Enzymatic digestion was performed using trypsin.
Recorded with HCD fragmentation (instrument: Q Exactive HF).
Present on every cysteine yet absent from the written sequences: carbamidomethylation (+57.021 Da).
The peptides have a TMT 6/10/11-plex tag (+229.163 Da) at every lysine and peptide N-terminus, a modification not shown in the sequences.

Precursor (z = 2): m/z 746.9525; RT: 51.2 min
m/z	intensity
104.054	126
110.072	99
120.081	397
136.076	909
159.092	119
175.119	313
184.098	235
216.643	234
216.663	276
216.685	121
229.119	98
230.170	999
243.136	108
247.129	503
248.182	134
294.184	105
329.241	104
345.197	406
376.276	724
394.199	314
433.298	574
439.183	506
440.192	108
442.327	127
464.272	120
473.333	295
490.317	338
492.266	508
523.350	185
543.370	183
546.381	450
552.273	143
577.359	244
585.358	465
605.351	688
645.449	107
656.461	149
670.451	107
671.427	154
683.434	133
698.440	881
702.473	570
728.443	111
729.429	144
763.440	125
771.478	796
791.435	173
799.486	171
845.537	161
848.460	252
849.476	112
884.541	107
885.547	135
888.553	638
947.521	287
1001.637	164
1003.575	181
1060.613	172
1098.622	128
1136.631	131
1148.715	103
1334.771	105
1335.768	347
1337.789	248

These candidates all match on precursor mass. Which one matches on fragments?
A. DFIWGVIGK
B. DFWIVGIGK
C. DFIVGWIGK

Candidate A. Looking at matched b and y ions, we get 15 for A, 11 for B and 11 for C.

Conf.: 0.99
Peak identities: {"tag ion": 230.17, "y1": 376.28, "b3": 605.35, "y6": 888.55, "y2": 433.30, "y5": 702.47, "b2": 492.27, "y3": 546.38, "b1": 345.20, "imm F": 120.08, "b6": 947.52, "b5": 848.46, "a3": 577.36, "b4": 791.44, "b7": 1060.61, "y7": 1001.64, "a4": 763.44, "a2": 464.27, "imm W": 159.09, "y4": 645.45, "y8": 1148.72}